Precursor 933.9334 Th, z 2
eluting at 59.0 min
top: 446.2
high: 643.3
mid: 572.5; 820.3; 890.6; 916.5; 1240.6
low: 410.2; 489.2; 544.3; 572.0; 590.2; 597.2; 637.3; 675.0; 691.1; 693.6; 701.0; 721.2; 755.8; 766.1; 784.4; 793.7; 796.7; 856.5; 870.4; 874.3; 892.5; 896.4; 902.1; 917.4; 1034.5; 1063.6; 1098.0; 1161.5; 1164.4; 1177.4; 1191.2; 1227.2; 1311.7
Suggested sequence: EVAQQALM[+15.9949]NQEM[+15.9949]SISR
ID confidence: 90%
Mods: oxidation on M8 and oxidation on M12
Monoisotopic mass: 1865.8611 Da
Backbone bonds with an ion: 4 of 15
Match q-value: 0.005
Neutral mass: 1865.852 Da
Order not shown by the fragments: E1-V2, L7-R16
Annotation: y(10) at 1240.6, y(11) at 1311.7, y(13)++ at 784.4, y(14)++ at 820.3, b(4)-H2O at 410.2, b(8)-NH3 at 870.4

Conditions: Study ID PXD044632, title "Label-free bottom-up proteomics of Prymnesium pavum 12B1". Source organism: Prymnesium parvum. Sample conditions: strain: 12B1; material: lyophilized cell pellet; extract: tryptic peptides (urea/SDS lysate). Proteins were subjected to digestion with trypsin. Note that the data were acquired on Orbitrap Fusion with CID fragmentation. Fragment masses are of low resolution, good to about 0.5 m/z.